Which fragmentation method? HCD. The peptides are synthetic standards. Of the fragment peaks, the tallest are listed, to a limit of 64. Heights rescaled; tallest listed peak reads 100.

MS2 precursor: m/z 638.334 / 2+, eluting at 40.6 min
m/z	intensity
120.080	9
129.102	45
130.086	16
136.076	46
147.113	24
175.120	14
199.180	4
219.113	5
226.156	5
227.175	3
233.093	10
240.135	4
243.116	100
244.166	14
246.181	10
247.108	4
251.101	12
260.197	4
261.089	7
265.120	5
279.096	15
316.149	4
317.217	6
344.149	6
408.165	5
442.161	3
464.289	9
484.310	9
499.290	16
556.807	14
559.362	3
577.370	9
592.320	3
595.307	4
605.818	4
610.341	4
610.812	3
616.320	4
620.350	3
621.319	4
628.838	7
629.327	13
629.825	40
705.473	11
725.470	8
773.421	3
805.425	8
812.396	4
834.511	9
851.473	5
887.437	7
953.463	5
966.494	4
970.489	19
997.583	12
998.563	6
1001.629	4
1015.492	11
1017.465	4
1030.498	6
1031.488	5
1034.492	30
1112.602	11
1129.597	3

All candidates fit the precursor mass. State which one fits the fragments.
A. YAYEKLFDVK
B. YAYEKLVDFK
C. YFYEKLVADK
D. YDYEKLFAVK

D, peptide YDYEKLFAVK.

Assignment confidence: confident
Annotated peaks: 120.080 is immonium F | 129.102 is y1-H2O | 130.086 is y1-NH3 | 136.076 is immonium Y | 147.113 is y1 | 219.113 is FA internal | 246.181 is y2 | 251.101 is a2 | 261.089 is b2-H2O | 279.096 is b2 | 317.217 is y3 | 442.161 is b3 | 464.289 is y4 | 499.290 is y8^2 | 556.807 is y9^2 | 577.370 is y5 | 629.327 is precursor-H2O^2 | 629.825 is precursor-NH3^2 | 705.473 is y6 | 812.396 is b6 | 834.511 is y7 | 997.583 is y8 | 1030.498 is b8 | 1112.602 is y9